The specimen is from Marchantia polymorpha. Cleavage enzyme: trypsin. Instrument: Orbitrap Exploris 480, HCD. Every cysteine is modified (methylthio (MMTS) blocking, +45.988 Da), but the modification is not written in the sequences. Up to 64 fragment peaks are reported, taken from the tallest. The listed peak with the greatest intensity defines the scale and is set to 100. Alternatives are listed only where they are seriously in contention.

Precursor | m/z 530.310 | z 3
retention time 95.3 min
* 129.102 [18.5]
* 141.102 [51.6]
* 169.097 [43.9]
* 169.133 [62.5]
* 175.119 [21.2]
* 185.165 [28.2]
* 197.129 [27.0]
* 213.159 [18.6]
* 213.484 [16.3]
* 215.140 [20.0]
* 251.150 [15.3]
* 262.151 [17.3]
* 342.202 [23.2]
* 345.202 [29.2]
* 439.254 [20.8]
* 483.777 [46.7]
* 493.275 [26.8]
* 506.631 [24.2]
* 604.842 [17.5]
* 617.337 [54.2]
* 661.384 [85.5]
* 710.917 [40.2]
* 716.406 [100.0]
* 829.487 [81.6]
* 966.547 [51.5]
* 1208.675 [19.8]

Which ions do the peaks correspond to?
141.102 -> a(2); 169.097 -> b(2); 169.133 -> int. PV-CO; 175.119 -> y(1); 185.165 -> int. VL-CO; 197.129 -> int. PV; 213.159 -> int. VL; 251.150 -> int. LH; 262.151 -> y(2); 342.202 -> int. VLE; 439.254 -> int. PVLE; 483.777 -> y(8)²⁺; 493.275 -> int. LELH; 506.631 -> y(13)³⁺; 604.842 -> y(10)²⁺; 617.337 -> y(5); 661.384 -> y(11)²⁺; 710.917 -> y(12)²⁺; 716.406 -> y(6); 829.487 -> y(7); 966.547 -> y(8); 1208.675 -> y(10)

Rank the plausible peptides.
APVLELHLVNQLSR
Confidence: 99%
Runners-up: none found